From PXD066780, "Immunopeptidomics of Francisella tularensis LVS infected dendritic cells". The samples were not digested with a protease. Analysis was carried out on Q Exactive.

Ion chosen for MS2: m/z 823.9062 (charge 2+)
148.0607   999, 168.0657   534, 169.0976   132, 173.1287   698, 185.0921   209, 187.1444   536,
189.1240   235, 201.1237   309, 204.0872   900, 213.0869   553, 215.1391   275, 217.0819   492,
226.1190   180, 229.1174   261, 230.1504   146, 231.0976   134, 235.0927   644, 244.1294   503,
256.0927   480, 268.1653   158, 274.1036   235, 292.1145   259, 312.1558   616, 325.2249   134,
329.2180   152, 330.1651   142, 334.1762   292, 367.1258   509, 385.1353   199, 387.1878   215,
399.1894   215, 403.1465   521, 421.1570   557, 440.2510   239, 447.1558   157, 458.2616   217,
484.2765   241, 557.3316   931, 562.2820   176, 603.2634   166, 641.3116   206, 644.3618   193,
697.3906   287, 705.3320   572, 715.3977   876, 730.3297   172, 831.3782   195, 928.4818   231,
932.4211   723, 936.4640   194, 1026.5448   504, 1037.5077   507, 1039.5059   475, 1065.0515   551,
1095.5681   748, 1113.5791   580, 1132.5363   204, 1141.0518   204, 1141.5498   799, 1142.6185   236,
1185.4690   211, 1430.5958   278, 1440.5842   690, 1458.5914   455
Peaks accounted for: 148.0607 (y(1)); 235.0927 (y(2)); 292.1145 (y(3)); 421.1570 (y(4)); 932.4211 (y(9)); 230.1504 (b(2)); 329.2180 (b(3)); 458.2616 (b(4)); 557.3316 (b(5)); 644.3618 (b(6)); 715.3977 (b(7)); 1026.5448 (b(10)); 1113.5791 (b(11)); 217.0819 (y(2)-H2O); 274.1036 (y(3)-H2O); 403.1465 (y(4)-H2O); 603.2634 (y(6)-H2O); 440.2510 (b(4)-H2O); 697.3906 (b(7)-H2O); 1095.5681 (b(11)-H2O); 312.1558 (PDV internal); 330.1651 (SIE internal); 387.1878 (EVSA internal); 399.1894 (PDVS internal); 641.3116 (PDVSIE internal)
Ranked matches:
  TKVEVSAPDVSIEGSE (90%)
Modifications: none
Molecular formula: C69H115N17O29
Monoisotopic mass: 1645.8047 Da
Precursor error: -4.1 ppm
Share of listed intensity explained: 44%
Backbone bonds with an ion: 12 of 15
Protein: AHNAK nucleoprotein (Ahnak, E9Q616)
Species: Mus musculus
Neutral mass: 1645.798 Da
Residues whose order the peaks leave open: T1-K2, P8-V10